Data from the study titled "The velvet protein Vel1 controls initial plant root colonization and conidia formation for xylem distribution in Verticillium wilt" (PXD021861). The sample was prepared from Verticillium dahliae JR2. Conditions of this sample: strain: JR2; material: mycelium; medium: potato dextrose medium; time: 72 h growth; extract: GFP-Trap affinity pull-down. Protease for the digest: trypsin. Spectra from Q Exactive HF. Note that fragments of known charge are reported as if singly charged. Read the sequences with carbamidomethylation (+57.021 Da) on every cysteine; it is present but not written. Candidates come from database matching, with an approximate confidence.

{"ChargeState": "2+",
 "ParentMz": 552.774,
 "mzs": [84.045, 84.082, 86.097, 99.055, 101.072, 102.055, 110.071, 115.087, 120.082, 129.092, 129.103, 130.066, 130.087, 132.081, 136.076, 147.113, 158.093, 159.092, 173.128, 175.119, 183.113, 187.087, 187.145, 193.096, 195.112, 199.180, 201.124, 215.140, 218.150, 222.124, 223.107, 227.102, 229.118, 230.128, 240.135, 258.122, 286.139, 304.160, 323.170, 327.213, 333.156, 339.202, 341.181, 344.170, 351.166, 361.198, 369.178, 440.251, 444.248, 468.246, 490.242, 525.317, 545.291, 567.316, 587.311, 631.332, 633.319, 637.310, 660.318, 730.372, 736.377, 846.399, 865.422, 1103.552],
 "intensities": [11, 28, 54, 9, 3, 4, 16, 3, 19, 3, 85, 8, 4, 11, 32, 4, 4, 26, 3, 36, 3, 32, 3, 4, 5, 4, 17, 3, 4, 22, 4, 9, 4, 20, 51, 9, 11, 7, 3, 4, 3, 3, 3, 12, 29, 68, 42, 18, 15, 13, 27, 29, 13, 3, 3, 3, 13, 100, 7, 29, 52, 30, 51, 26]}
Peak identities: 175.119 y1 +R | 361.198 y2 +W | 490.242 y3 +E | 637.310 y4 +F | 736.377 y5 +V | 865.422 y6 +E | 240.135 b2 +[-17.0265]-QK | 369.178 b3 +E | 468.246 b4 +V | 158.093 y1-NH3 | 344.170 y2-NH3 | 222.124 b2-H2O | 223.107 b2-NH3 | 351.166 b3-H2O | 84.045 a1 | 341.181 a3 | 440.251 a4 | 201.124 int EV-CO | 229.118 int EV | 84.082 imm. K-NH3 | 101.072 imm. Q | 102.055 imm. E | 120.082 imm. F | 159.092 imm. W
Proposed peptides:
1) [-17.0265]-QKEVFEWR [90%]
Calculated mass: 1103.5400 Da
Explained intensity: 55%
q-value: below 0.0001